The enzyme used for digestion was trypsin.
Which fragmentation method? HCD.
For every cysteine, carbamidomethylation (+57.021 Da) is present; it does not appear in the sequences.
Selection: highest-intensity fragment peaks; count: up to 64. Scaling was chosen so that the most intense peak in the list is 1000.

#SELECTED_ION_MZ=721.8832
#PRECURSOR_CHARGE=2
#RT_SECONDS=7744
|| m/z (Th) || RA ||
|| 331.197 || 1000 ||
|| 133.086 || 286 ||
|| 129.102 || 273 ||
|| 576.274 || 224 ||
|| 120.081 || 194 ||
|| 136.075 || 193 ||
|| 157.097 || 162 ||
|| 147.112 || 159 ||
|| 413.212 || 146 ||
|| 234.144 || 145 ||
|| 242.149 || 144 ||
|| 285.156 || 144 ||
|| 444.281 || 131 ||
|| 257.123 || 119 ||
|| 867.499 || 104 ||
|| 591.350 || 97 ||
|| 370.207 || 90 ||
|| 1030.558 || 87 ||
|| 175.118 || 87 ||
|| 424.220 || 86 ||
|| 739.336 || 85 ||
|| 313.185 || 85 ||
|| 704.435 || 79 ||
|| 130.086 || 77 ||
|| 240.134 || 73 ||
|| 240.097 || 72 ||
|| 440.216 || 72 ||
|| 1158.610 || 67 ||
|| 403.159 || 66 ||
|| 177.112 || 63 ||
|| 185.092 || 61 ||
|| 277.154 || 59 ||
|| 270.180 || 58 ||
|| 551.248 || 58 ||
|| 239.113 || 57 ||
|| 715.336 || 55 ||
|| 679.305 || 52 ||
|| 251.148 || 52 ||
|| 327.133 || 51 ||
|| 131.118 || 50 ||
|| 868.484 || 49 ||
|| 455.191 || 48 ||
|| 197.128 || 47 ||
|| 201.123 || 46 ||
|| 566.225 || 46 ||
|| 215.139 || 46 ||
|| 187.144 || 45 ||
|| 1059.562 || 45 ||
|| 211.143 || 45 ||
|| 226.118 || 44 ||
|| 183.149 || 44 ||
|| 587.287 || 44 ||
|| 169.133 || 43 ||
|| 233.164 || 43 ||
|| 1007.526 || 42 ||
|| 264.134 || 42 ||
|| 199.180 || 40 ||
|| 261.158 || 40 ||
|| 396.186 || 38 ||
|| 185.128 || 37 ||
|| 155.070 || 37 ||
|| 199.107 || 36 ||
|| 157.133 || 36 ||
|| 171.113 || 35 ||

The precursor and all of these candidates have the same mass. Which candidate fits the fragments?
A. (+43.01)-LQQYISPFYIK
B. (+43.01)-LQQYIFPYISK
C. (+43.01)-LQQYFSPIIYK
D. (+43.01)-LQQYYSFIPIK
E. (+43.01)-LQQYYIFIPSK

(+43.01)-LQQYYIFIPSK, listed as E. b and y ions matched: 8 for A, 9 for B, 8 for C, 10 for D and 14 for E.

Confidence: 0.99
What each peak is:
| m/z | ion |
|---|---|
| 147.11 | y1+ |
| 234.14 | y2+ |
| 331.20 | y3+ |
| 444.28 | y4+ |
| 591.35 | y5+ |
| 704.44 | y6+ |
| 867.50 | y7+ |
| 1030.56 | y8+ |
| 1158.61 | y9+ |
| 157.10 | b1+ |
| 285.16 | b2+ |
| 413.21 | b3+ |
| 576.27 | b4+ |
| 739.34 | b5+ |
| 130.09 | y1-NH3+ |
| 313.19 | y3-H2O+ |
| 396.19 | b3-NH3+ |
| 129.10 | a1+ |
| 183.15 | internal IP-CO |
| 185.09 | internal PS |
| 211.14 | internal IP |
| 233.16 | internal IF-CO |
| 257.12 | internal QQ |
| 261.16 | internal IF |
| 277.15 | internal YI |
| 327.13 | internal YY |
| 424.22 | internal YIF |
| 440.22 | internal YYI |
| 455.19 | internal QYY |
| 587.29 | internal YYIF |
| 120.08 | immonium F |
| 136.08 | immonium Y |